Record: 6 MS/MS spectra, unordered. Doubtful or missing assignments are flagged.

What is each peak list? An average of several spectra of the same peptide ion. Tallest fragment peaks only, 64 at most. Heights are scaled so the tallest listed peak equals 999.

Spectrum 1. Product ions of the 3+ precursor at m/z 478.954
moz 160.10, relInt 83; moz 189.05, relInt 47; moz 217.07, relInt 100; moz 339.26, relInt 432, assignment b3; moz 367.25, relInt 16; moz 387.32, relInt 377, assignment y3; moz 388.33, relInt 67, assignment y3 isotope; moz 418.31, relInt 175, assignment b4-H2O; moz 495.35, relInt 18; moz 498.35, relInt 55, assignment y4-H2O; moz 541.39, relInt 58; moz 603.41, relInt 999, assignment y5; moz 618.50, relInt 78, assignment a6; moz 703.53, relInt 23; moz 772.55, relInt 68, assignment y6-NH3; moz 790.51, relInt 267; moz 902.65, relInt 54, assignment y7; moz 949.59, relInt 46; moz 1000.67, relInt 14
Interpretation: KPLPPIWSEVLR, probable

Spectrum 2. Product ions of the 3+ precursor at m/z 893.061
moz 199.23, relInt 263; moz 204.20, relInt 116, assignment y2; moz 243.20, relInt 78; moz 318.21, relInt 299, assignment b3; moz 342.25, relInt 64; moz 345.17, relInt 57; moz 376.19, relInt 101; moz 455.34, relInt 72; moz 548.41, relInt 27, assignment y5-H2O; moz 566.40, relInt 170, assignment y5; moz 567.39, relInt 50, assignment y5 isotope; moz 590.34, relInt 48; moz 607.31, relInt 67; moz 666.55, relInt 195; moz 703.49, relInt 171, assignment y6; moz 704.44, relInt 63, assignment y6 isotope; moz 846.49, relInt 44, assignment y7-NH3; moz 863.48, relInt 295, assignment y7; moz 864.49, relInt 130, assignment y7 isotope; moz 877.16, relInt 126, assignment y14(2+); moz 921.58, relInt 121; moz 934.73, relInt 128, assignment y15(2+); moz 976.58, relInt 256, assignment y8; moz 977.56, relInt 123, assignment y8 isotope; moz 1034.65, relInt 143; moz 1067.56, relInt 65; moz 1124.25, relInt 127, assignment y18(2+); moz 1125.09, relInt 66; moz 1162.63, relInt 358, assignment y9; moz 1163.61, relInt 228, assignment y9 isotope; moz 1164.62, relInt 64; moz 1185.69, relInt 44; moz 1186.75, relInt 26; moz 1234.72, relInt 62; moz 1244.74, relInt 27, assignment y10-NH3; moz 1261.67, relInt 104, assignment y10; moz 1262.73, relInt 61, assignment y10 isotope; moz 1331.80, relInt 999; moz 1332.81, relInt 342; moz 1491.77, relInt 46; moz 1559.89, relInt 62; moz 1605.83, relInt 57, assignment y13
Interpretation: GLM(+15.99)LDTYDFDNDVWLC(+57.02)HSFQGK, confident

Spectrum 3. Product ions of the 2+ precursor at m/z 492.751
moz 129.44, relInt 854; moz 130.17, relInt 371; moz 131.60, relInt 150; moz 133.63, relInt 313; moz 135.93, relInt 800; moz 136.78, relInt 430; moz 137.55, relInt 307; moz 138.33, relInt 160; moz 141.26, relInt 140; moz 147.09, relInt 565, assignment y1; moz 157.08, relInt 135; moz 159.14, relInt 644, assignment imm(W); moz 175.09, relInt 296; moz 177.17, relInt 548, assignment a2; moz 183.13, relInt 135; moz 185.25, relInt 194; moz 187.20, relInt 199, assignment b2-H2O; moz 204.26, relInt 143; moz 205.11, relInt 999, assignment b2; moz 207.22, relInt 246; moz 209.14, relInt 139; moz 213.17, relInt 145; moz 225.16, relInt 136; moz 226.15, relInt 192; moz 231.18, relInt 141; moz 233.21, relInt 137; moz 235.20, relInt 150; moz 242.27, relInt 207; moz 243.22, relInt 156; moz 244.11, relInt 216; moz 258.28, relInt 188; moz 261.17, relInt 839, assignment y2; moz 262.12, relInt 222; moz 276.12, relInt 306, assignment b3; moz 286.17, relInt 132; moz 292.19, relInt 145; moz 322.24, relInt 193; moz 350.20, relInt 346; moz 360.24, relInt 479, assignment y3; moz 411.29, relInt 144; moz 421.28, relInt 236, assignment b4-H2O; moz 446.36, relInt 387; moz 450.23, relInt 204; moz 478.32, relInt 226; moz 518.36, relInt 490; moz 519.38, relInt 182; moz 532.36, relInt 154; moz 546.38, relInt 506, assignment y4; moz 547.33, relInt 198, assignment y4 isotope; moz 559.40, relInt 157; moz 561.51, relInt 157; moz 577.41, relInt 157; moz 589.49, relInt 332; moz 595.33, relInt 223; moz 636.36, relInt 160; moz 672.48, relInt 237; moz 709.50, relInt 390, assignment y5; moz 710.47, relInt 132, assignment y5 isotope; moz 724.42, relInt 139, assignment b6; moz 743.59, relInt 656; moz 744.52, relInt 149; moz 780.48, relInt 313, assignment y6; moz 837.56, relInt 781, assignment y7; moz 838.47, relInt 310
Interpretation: FGAYWVNK, confident

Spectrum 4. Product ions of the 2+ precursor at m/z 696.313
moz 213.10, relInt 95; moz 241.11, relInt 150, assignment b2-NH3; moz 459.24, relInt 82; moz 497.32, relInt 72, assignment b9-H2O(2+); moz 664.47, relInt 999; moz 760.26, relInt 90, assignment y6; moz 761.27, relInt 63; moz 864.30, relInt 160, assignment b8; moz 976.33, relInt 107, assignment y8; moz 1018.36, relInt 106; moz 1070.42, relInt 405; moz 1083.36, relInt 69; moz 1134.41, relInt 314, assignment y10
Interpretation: KESAESTMM(+15.99)AYK, likely / KESAESTM(+15.99)MAYK, unlikely
Same sequence; the site is what is uncertain.

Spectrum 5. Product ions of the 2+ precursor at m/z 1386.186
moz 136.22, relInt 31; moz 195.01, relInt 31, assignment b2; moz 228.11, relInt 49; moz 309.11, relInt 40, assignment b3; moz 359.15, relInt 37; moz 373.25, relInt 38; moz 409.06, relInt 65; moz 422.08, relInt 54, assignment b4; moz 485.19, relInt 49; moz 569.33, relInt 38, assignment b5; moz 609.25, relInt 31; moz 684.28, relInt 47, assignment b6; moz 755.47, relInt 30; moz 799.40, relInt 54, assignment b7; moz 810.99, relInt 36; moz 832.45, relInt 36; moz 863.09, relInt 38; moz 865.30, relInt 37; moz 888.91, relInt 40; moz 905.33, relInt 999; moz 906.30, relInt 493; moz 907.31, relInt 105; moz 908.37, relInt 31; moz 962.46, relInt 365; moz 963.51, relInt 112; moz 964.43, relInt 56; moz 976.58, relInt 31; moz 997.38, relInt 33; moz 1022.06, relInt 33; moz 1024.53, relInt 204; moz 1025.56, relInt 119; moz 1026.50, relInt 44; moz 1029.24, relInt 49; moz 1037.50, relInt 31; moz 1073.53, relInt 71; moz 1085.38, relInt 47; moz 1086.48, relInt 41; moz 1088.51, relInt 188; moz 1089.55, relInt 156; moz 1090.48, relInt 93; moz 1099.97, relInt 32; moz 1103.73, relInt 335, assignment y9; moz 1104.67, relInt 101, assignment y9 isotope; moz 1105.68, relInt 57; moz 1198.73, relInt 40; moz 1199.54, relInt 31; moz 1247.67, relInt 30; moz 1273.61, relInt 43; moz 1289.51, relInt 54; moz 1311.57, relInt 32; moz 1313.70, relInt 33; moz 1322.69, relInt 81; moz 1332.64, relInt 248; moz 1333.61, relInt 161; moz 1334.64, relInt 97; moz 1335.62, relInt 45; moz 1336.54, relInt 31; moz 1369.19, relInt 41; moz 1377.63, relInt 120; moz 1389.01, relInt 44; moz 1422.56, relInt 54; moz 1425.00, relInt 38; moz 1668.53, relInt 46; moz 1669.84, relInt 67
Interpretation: GHNIFDDGGFGEVHADPIKVERPHK, probable

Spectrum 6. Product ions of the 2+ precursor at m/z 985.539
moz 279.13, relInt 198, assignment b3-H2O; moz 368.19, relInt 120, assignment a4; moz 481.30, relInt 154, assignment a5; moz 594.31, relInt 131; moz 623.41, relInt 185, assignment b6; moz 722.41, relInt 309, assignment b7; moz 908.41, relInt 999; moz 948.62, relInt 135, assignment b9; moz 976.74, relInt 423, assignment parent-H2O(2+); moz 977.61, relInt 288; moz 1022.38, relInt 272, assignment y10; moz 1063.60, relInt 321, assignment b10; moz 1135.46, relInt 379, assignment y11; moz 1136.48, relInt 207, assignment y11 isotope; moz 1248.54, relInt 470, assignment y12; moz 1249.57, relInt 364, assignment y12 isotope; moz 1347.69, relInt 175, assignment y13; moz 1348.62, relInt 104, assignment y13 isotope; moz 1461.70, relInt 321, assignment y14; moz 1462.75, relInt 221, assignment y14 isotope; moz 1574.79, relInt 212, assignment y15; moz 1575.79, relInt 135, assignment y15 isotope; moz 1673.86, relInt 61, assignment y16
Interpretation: KPAVINVIIDPYAGAESGR, probable

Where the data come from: Organism: Zea mays. Spectra were acquired by HCD fragmentation. Fragment m/z values are accurate only to about 0.5.